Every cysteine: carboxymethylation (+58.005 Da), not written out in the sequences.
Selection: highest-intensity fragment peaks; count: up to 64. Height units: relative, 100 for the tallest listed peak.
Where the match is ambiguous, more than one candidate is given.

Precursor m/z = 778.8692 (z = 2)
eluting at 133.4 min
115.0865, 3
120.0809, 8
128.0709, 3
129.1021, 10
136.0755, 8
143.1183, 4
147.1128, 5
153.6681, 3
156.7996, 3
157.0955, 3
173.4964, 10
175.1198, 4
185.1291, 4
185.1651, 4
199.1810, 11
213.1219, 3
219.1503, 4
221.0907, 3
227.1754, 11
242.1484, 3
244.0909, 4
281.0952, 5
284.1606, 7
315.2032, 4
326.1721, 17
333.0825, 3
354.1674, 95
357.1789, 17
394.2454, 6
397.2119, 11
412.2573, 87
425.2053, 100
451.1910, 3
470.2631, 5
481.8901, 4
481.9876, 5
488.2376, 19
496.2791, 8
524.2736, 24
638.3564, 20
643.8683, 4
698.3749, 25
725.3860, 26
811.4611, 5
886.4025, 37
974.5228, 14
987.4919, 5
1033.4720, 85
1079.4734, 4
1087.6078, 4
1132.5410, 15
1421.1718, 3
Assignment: [-17.0265]-QELAVFCSPEPPAK
P(correct): 99%
Molecular formula: C70H105N15O23S
Monoisotopic mass: 1555.7228 Da
Precursor error: +0.6 ppm
Matched intensity: 72%
Backbone bonds with an ion: 9 of 13
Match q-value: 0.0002
Organism: Homo sapiens
Fragment annotation: 147.1128 = y1 | 315.2032 = y3 | 412.2573 = y4 | 638.3564 = y6 | 725.3860 = y7 | 886.4025 = y8 | 1033.4720 = y9 | 1132.5410 = y10 | 354.1674 = b3 | 425.2053 = b4 | 524.2736 = b5 | 129.1021 = y1-18 | 394.2454 = y4-18 | 326.1721 = a3 | 397.2119 = a4 | 496.2791 = a5 | 185.1291 = int LA | 120.0809 = imm. F
Apparently also in the isolation window: LDQLIYIPLPDEK (2+, m/z 778.93): 357.1789 = b3 | 470.2631 = b4 | 488.2376 = y4 | 698.3749 = y6 | 811.4611 = y7 | 974.5228 = y8 | 1087.6078 = y9

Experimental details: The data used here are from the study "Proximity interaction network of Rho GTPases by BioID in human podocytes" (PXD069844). Taxonomy: Homo sapiens. Sample conditions: material: immortalized podocytes, streptavidin pulldown; treatment: BioID bait Rac1; genotype: wild type. The enzyme used for digestion was trypsin. The instrument was Orbitrap Fusion.